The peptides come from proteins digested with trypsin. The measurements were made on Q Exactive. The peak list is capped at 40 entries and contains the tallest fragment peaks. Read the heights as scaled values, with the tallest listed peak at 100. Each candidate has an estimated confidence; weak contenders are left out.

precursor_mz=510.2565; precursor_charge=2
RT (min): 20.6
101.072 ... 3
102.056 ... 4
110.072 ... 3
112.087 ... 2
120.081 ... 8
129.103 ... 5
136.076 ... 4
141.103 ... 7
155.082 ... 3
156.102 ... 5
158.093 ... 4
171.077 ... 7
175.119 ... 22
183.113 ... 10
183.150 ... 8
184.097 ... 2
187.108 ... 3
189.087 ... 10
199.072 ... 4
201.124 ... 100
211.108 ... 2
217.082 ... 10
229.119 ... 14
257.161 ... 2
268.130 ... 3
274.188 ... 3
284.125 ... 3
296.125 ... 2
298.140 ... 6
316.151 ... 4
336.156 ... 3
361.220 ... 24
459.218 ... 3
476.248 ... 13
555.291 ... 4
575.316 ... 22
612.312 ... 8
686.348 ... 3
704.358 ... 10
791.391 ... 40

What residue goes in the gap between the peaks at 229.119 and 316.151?
Delta = 87.032; match: serine (S) (residue mass 87.032).

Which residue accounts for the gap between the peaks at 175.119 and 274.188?
gap=99.069; residue=valine (V); residue mass=99.068

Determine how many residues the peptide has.
A total of 9 residues.

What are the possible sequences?
DLSEVDSVR
Match probability: 0.99
Alternative assignments: none

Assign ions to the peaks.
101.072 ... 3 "unassigned"
102.056 ... 4 "E immonium"
110.072 ... 3 "unassigned"
112.087 ... 2 "R-NH3 immonium"
120.081 ... 8 "unassigned"
129.103 ... 5 "unassigned"
136.076 ... 4 "unassigned"
141.103 ... 7 "unassigned"
155.082 ... 3 "unassigned"
156.102 ... 5 "unassigned"
158.093 ... 4 "y1-NH3"
171.077 ... 7 "unassigned"
175.119 ... 22 "y1"
183.113 ... 10 "unassigned"
183.150 ... 8 "unassigned"
184.097 ... 2 "unassigned"
187.108 ... 3 "int(SV)"
189.087 ... 10 "int(SE-CO)"
199.072 ... 4 "int(SE-H2O)"
201.124 ... 100 "a2"
211.108 ... 2 "b2-H2O"
217.082 ... 10 "int(SE)"
229.119 ... 14 "b2"
257.161 ... 2 "y2-NH3"
268.130 ... 3 "unassigned"
274.188 ... 3 "y2"
284.125 ... 3 "unassigned"
296.125 ... 2 "unassigned"
298.140 ... 6 "b3-H2O"
316.151 ... 4 "b3"
336.156 ... 3 "unassigned"
361.220 ... 24 "y3"
459.218 ... 3 "y4-NH3"
476.248 ... 13 "y4"
555.291 ... 4 "unassigned"
575.316 ... 22 "y5"
612.312 ... 8 "unassigned"
686.348 ... 3 "y6-H2O"
704.358 ... 10 "y6"
791.391 ... 40 "y7"

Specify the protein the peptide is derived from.
Plectin (PLEC, A0A9L0RSR0), residues 3570 to 3578.

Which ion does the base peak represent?
Assignment for m/z 201.124: a2, i.e. the first 2 residues (DL), charge 1+, minus CO.